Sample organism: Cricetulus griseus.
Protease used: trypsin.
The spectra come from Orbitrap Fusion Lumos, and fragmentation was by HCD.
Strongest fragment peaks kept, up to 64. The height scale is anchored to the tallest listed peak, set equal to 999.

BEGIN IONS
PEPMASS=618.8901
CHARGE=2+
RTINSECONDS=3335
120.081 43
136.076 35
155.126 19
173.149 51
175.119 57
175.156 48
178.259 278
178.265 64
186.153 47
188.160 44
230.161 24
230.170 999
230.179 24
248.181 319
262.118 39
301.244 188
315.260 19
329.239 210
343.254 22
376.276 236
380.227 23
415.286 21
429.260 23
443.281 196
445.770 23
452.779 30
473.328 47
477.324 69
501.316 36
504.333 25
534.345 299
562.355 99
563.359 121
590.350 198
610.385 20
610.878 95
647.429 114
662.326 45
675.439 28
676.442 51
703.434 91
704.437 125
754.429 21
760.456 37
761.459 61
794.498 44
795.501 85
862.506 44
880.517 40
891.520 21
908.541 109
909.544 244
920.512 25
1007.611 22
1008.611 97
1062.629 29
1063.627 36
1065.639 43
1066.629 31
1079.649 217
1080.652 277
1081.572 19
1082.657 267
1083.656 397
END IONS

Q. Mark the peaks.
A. 376.28 = y1; 477.32 = y2; 534.35 = y3; 647.43 = y4; 794.50 = y5; 908.54 = y6; 329.24 = b1; 443.28 = b2; 590.35 = b3; 703.43 = b4; 760.46 = b5; 891.52 = y6-NH3; 445.77 = y6-H2O 2+; 301.24 = a1; 415.29 = a2; 562.36 = a3; 675.44 = a4; 120.08 = immonium F; 230.17 = tag ion

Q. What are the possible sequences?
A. [TMT6plex]-VNFIGTK[TMT6plex]
Chance of being right: 99%
Lower-ranked matches: none

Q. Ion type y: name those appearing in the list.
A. y1, y2, y3, y4, y5 and y6.